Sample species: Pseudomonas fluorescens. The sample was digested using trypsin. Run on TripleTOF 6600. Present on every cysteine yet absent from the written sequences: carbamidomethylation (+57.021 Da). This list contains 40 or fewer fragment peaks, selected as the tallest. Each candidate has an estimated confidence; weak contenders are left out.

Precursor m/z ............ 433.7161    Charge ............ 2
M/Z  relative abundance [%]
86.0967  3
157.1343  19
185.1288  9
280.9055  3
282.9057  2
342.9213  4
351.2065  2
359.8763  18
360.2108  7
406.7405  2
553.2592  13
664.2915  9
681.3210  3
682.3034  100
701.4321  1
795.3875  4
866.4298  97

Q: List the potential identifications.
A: AIESDGFK, very high

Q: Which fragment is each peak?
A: 86.0967 immonium L/I, 157.1343 a2, 185.1288 b2, 351.2065 y3, 553.2592 y5, 664.2915 y6-H2O, 682.3034 y6, 795.3875 y7, 866.4298 precursor

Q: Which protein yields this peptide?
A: Cold-shock protein (J7E47_15845, A0A944HD17), residues 36 to 43; it is shared, with other genes numbering 6.

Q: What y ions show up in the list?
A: y3, y5, y6 and y7.

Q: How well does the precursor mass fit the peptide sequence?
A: m/z (calc) = 433.7164; error = -0.6 ppm.

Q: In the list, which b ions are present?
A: b2.